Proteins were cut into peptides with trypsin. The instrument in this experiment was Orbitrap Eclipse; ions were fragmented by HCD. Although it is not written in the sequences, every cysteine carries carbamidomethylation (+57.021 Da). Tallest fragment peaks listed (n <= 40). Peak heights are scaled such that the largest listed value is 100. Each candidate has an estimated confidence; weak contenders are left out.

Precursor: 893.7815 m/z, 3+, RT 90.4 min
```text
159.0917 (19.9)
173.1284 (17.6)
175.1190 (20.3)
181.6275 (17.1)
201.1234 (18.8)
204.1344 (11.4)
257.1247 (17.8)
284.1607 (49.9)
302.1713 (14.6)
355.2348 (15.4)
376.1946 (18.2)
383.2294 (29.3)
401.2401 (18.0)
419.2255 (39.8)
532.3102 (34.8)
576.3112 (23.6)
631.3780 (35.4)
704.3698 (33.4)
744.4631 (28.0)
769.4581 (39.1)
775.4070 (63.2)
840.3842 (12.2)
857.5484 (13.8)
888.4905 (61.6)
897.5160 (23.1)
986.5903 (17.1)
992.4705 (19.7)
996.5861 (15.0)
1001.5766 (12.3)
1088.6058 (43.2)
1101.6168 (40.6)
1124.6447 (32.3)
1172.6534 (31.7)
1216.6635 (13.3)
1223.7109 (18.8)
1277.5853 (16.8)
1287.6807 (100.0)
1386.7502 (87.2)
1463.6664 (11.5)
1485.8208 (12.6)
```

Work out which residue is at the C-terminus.
Arginine, written R.

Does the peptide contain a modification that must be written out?
Negative.

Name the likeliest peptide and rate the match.
AGQLSYKEDPMGWQSLLAQTVSNR - very high

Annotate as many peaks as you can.
775.4070 y7, 888.4905 y8, 1088.6058 y10, 704.3698 y6, 576.3112 y5, 175.1190 y1, 159.0917 imm(W), 992.4705 b9, 376.1946 y3, 257.1247 b3, 1277.5853 b12, 1216.6635 y11, 1001.5766 y9, 1463.6664 b13
Likely interfering peptide: LSTVVDADEIIVLSQGK, 2+, precursor 894.00. Ions: 201.1234 b2, 204.1344 y2, 302.1713 b3, 401.2401 b4, 419.2255 y4, 532.3102 y5, 631.3780 y6, 744.4631 y7, 857.5484 y8, 986.5903 y9, 1101.6168 y10, 1172.6534 y11, 1287.6807 y12, 1386.7502 y13, 1485.8208 y14